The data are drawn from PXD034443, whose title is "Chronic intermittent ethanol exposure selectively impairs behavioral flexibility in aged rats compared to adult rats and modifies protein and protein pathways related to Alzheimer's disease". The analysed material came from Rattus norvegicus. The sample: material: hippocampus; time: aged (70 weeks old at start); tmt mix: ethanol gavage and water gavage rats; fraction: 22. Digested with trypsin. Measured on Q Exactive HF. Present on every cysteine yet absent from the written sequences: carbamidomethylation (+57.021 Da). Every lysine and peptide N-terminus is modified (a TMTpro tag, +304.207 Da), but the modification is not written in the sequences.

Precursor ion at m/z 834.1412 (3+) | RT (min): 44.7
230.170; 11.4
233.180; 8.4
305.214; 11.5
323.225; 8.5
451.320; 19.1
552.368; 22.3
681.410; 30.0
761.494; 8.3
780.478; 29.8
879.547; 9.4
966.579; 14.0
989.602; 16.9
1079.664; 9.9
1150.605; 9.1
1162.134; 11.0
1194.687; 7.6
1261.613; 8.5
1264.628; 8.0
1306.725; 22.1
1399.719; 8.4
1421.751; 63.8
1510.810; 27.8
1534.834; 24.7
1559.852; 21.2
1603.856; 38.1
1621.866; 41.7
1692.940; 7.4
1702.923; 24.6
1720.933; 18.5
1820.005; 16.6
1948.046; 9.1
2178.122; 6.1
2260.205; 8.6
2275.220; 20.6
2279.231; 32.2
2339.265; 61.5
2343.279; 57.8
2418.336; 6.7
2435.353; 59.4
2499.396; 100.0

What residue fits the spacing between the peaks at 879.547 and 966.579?
It works out to 87.032, which fits serine (S) (residue mass 87.032).

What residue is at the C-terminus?
K (lysine).

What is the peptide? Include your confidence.
HKDTTDDLSVVETK (near certain)

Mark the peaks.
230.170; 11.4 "none"
233.180; 8.4 "none"
305.214; 11.5 "tag ion"
323.225; 8.5 "none"
451.320; 19.1 "y1"
552.368; 22.3 "y2"
681.410; 30.0 "y3"
761.494; 8.3 "none"
780.478; 29.8 "y4"
879.547; 9.4 "y5"
966.579; 14.0 "y6"
989.602; 16.9 "b3"
1079.664; 9.9 "y7"
1150.605; 9.1 "none"
1162.134; 11.0 "none"
1194.687; 7.6 "y8"
1261.613; 8.5 "none"
1264.628; 8.0 "none"
1306.725; 22.1 "b6"
1399.719; 8.4 "none"
1421.751; 63.8 "b7"
1510.810; 27.8 "none"
1534.834; 24.7 "b8"
1559.852; 21.2 "none"
1603.856; 38.1 "b9-H2O"
1621.866; 41.7 "b9"
1692.940; 7.4 "a10"
1702.923; 24.6 "b10-H2O"
1720.933; 18.5 "b10"
1820.005; 16.6 "b11"
1948.046; 9.1 "none"
2178.122; 6.1 "none"
2260.205; 8.6 "none"
2275.220; 20.6 "none"
2279.231; 32.2 "none"
2339.265; 61.5 "none"
2343.279; 57.8 "none"
2418.336; 6.7 "none"
2435.353; 59.4 "none"
2499.396; 100.0 "none"